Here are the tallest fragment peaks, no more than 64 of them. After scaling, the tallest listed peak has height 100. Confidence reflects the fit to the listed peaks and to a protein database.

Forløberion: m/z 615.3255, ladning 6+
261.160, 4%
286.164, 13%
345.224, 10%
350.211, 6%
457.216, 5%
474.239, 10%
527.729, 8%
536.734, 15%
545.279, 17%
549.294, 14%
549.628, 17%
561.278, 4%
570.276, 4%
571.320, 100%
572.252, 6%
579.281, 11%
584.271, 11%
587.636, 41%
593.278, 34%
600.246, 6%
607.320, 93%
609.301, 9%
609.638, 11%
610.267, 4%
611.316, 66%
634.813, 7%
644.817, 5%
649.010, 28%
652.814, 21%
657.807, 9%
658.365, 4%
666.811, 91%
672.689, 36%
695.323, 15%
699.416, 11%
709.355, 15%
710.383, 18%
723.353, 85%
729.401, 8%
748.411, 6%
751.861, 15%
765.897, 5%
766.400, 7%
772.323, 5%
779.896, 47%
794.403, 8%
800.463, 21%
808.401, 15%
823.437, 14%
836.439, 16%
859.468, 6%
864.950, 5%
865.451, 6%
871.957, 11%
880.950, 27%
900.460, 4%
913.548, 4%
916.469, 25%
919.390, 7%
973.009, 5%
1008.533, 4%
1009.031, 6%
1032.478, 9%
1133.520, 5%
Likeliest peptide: ISM[+15.9949]DHPHHTLFIILALAN[+0.9840]ANRDEFLTKPEVAR - 0.75 or ISMDH[+15.9949]PHHTLFIILALAN[+0.9840]ANRDEFLTKPEVAR - 0.15
Taxon: Homo sapiens
Precursor neutral mass: 3685.909 Da
Annotated peaks (top candidate): 571.320 -> y5, 666.811 -> b11++, 723.353 -> b12++, 611.316 -> y16+++, 779.896 -> b13++, 587.636 -> y15+++, 672.689 -> y18+++, 593.278 -> b10++, 649.010 -> y17+++, 880.950 -> y15++, 916.469 -> y16++, 800.463 -> y7, 710.383 -> y19+++, 549.628 -> y14+++ 13C, 836.439 -> b14++, 536.734 -> b9++, 549.294 -> y14+++, 823.437 -> y14++, 286.164 -> y5++, 584.271 -> b10-H2O++, 699.416 -> y6, 871.957 -> b15++, 345.224 -> y3, 657.807 -> b11-H2O++, 527.729 -> b9-H2O++, 350.211 -> y6++, 572.252 -> a5, 600.246 -> b5, 1009.031 -> y18++ 13C, 973.009 -> y17++, 457.216 -> int(N[+0.9840]ANR), 913.548 -> y8, 261.160 -> int(LF), 1008.533 -> y18++

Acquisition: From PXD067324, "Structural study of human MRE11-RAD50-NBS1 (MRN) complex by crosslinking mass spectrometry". Source species: Homo sapiens. Conditions of this sample: material: purified recombinant MRN complex with ATM and DNA; strain: Expi293F (expression host); treatment: BS3 crosslinking with 80 bp dsDNA, ATP and ATM; extract: in-gel trypsin digest. Protease for the digest: trypsin. Acquired on Orbitrap Exploris 480. Fragment peaks have been charge-reduced to 1+ wherever their charge could be determined.